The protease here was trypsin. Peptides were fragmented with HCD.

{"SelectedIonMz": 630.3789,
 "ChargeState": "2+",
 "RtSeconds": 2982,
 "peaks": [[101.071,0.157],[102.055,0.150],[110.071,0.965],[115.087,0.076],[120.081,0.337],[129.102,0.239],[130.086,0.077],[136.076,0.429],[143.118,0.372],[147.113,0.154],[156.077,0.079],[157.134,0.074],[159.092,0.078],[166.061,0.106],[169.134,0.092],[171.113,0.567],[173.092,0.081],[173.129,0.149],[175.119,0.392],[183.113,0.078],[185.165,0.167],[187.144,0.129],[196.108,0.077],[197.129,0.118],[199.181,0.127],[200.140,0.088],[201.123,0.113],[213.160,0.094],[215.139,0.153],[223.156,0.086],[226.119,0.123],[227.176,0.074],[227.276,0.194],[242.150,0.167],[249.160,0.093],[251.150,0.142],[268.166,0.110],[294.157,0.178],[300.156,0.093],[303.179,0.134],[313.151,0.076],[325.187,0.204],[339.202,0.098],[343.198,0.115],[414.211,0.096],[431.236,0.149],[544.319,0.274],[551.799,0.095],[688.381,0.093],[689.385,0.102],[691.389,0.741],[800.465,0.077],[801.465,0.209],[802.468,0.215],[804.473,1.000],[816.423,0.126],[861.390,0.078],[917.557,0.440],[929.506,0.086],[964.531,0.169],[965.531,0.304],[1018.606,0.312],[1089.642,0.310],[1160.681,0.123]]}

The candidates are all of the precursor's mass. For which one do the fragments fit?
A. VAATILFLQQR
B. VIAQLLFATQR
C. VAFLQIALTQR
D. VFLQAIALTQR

Answer: A

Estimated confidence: very strong
Fragment ions: 804.473 y6, 691.389 y5, 171.113 b2, 917.557 y7, 175.119 y1, 143.118 a2, 120.081 F immonium, 1018.606 y8, 1089.642 y9, 544.319 y4, 325.187 b4-H2O, 242.150 b3, 101.071 Q immonium, 215.139 internal TI, 431.236 y3, 303.179 y2, 187.144 internal TI-CO, 199.181 internal IL-CO, 1160.681 y10, 197.129 internal TI-H2O, 343.198 b4, 414.211 y3-NH3, 173.092 internal AT, 227.176 internal IL